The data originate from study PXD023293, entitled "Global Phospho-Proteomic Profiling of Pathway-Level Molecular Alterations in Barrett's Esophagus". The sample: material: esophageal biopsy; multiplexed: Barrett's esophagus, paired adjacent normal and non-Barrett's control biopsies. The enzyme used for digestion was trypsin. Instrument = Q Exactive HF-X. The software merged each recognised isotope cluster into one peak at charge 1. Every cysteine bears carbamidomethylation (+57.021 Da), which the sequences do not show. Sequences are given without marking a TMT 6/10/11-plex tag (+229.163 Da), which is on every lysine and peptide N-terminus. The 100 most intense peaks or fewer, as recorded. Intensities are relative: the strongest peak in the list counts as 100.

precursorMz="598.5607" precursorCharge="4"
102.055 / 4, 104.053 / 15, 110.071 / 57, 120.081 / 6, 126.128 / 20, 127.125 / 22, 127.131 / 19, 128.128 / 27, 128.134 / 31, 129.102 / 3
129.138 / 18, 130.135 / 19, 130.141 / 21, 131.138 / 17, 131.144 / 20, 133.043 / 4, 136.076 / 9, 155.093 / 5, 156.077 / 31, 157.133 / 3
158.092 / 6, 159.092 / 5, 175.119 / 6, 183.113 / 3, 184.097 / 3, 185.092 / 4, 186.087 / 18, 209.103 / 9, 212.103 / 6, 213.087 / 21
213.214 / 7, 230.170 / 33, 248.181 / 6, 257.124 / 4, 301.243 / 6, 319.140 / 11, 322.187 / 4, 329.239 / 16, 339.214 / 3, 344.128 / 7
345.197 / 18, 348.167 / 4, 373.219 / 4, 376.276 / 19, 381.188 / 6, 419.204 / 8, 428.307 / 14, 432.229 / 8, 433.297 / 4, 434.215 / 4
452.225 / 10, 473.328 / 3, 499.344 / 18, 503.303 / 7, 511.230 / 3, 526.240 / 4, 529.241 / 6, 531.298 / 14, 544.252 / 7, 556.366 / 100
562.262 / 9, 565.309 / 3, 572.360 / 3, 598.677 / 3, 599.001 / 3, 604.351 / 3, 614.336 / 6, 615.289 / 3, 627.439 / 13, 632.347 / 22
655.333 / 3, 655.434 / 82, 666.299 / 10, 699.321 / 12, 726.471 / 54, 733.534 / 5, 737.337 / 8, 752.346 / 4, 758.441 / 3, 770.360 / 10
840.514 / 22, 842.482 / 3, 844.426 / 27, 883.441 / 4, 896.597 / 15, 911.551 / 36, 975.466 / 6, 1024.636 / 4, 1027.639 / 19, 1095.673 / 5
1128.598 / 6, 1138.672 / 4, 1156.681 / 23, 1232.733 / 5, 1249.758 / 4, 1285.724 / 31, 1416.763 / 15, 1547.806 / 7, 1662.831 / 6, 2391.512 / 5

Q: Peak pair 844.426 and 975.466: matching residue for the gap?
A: That is a gap of 131.040, so it matches methionine (M) (residue mass 131.040).

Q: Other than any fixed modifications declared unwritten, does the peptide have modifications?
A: Yes, the peptide bears deamidation on N1.

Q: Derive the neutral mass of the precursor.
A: The neutral mass is 2390.214 Da, from (m/z − 1.00728) × 4.

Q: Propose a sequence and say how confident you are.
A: N[+0.9840]SVTPDMMEEMYKK - 99%

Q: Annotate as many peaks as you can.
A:
* 102.06 = E immonium
* 104.05 = M immonium
* 126.13 = reporter
* 127.13 = reporter
* 127.13 = reporter
* 128.13 = reporter
* 128.13 = reporter
* 129.14 = reporter
* 130.14 = reporter
* 130.14 = reporter
* 131.14 = reporter
* 131.14 = reporter
* 136.08 = Y immonium
* 230.17 = whole tag
* 344.13 = int PDM
* 345.20 = b1
* 376.28 = y1
* 432.23 = b2
* 503.30 = a3
* 531.30 = b3
* 604.35 = a4
* 614.34 = b4-H2O
* 632.35 = b4
* 733.53 = y2
* 844.43 = b6
* 896.60 = y3
* 975.47 = b7
* 1027.64 = y4
* 1138.67 = y5-H2O
* 1156.68 = y5
* 1285.72 = y6
* 1416.76 = y7
* 1547.81 = y8
* 1662.83 = y9